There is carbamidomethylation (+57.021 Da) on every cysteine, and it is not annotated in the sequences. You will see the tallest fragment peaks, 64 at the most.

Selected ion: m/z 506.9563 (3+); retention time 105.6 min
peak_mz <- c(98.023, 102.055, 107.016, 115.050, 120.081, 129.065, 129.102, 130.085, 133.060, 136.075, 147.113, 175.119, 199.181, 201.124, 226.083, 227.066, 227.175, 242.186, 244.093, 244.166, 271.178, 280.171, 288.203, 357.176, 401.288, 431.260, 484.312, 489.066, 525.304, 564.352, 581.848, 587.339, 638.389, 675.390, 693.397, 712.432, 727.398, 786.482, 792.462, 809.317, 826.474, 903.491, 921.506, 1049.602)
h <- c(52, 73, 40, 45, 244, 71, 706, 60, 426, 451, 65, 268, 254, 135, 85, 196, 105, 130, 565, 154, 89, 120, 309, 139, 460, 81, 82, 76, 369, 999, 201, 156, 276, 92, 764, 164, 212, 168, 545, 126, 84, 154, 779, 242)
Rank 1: DQLLKEVEYLLR (confident)
Mods: none
Chemical formula: C69H115N17O21
Calculated mass: 1517.8453 Da
Error: +1.1 ppm
Annotated peaks:
102.055  E immonium
136.075  Y immonium
175.119  y1
199.181  int LL-CO
226.083  b2-H2O
227.066  b2-NH3
227.175  int LL
242.186  int LK
244.093  b2
271.178  y2-NH3
288.203  y2
357.176  b3
401.288  y3
484.312  int LLKE
525.304  y8++
564.352  y4
581.848  y9++
638.389  y10++
675.390  y5-H2O
693.397  y5
727.398  b6
792.462  y6
826.474  b7
903.491  y7-H2O
921.506  y7
1049.602  y8

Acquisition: The sample originates from Lathyrus oleraceus. The protease here was trypsin. Recorded on Orbitrap Eclipse.